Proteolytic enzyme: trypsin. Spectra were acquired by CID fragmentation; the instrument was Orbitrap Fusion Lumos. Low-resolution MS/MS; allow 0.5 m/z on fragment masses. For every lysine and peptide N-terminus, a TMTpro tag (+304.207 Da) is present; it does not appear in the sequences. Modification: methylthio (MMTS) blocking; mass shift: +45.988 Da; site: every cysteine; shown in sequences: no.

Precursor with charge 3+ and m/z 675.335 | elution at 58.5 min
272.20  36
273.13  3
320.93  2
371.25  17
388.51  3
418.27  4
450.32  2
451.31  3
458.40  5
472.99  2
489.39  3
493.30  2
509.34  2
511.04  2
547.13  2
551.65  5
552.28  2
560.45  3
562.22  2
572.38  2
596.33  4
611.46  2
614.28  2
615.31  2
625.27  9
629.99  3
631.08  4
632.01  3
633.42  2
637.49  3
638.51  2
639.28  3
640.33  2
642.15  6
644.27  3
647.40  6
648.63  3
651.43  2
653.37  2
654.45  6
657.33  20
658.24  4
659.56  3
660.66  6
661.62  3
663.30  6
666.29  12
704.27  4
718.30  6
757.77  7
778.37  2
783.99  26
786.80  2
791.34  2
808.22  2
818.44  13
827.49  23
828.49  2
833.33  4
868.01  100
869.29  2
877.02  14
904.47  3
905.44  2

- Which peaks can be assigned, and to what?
  272.20 y2, 371.25 y3, 704.27 y6, 833.33 y7, 418.27 b1, 489.39 b2, 560.45 b3, 783.99 b12++, 827.49 b13++, 877.02 b14++, 818.44 b13-H2O++, 868.01 b14-H2O++

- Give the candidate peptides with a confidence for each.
  LAAQESSEAEDMSVPR
P(correct): 0.99
Runners-up: none

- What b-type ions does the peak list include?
  b1, b2, b3, b12, b13 and b14.

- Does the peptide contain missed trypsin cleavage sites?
  The peptide contains none.

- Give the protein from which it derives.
  WASH complex subunit 2C (WASHC2C, Q9Y4E1), residues 1048 to 1063.